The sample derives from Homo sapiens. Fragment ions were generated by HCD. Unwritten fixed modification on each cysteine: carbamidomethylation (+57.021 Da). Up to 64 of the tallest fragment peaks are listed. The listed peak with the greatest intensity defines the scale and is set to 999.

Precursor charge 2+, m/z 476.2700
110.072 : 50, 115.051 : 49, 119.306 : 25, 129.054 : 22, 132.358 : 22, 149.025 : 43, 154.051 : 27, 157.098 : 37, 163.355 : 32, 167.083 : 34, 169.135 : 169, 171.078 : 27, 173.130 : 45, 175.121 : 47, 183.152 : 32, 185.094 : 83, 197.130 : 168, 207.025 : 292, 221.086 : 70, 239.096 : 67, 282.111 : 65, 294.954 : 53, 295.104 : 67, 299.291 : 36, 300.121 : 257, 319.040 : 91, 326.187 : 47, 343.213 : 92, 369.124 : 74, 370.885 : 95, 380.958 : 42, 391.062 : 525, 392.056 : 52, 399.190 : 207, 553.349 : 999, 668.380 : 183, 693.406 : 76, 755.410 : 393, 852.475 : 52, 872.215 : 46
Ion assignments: y1 at 175.121, y3 at 343.213, y5 at 553.349, y6 at 668.380, y7 at 755.410, y8 at 852.475, b2 at 197.130, b4 at 399.190, y3-NH3 at 326.187, a2 at 169.135, int PS-CO at 157.098, int PS-H2O at 167.083, int PS at 185.094, int PSD-H2O at 282.111, int PSD at 300.121
Best match: VPSDPLPAR
Match probability: 99%
Modifications: none
Mass error: +7.3 ppm
Share of listed intensity explained: 59%
Bonds covered: 6 of 8
Measured neutral mass: 950.525 Da